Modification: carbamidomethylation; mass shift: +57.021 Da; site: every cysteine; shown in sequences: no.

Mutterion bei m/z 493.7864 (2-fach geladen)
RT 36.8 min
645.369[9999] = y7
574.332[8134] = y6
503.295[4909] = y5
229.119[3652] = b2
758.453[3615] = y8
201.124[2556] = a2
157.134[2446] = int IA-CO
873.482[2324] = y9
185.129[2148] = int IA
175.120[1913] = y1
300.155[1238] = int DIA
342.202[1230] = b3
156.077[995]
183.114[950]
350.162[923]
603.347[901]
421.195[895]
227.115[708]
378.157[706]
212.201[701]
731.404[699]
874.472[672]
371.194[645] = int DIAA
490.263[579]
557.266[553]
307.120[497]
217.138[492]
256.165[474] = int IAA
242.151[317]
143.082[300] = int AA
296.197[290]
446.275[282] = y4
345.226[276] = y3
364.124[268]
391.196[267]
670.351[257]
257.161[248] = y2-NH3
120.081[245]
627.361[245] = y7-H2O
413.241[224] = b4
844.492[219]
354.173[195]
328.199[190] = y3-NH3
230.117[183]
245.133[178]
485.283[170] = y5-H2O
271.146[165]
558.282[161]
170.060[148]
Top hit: LDIAAGTAVR
ID confidence: high
Alternative assignments: none in contention
Elemental formula: C42H75N13O14 | Theoretical neutral mass: 985.5556 Da | Bonds covered: 8 of 9 | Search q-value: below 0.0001 | Protein match: Urease subunit beta 1 (ureB1, P0C1D5) | Taxon: Brucella abortus | Order taken from the database: A8-V9

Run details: Species of origin: Brucella abortus. Cells were washed, sonicated in lysis buffer, then proteins were reduced, alkylated and trypsin-digested in solution. Nano-LC C18, 195 min gradient, Q Exactive HF, data-dependent top-15 HCD, label-free quantification with Proteome Discoverer/SEQUEST. Sample details: strain: 104-M; material: cells. Peptides were produced with trypsin as the protease.